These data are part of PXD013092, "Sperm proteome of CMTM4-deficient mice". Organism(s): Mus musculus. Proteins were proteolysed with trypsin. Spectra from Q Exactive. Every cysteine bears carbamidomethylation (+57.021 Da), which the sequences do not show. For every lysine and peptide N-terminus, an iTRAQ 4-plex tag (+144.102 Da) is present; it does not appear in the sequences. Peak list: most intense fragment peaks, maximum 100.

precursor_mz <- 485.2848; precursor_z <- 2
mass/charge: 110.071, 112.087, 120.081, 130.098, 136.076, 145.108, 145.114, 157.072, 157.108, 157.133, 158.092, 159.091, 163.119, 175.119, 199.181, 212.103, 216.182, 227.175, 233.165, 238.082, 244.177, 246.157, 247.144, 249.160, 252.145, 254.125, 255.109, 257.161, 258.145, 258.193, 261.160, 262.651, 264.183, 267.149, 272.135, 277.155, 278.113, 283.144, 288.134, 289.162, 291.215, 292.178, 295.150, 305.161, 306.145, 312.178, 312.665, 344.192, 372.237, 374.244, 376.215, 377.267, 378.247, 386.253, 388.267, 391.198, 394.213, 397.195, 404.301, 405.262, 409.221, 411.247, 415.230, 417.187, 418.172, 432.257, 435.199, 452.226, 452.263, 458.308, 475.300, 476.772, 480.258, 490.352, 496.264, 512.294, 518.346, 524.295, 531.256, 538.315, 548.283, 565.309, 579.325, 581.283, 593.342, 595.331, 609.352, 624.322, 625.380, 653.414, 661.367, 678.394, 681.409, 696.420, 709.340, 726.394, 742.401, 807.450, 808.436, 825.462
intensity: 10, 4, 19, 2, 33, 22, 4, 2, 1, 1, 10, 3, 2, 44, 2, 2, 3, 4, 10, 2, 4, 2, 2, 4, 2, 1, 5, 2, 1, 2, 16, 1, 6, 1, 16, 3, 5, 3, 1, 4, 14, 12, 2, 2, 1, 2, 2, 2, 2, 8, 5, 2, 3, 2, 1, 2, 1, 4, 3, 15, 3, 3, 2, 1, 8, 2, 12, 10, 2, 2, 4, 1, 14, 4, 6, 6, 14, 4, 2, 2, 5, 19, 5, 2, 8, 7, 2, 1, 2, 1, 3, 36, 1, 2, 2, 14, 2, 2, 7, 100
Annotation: 175.12 (y1), 432.26 (y4), 579.33 (y5), 726.39 (y6), 244.18 (b1), 538.32 (b3), 609.35 (b4), 157.11 (y1-18), 158.09 (y1-17), 257.16 (y2-17), 344.19 (y3-17), 415.23 (y4-17), 216.18 (a1), 476.77 (prec-17^2), 112.09 (imm(R-17)), 120.08 (imm(F)), 145.11 (cleaved tag)
Ranked matches:
  VFFASVR	0.99
Modified residues: only the fixed ones | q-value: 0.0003 | Precursor neutral mass: 968.555 Da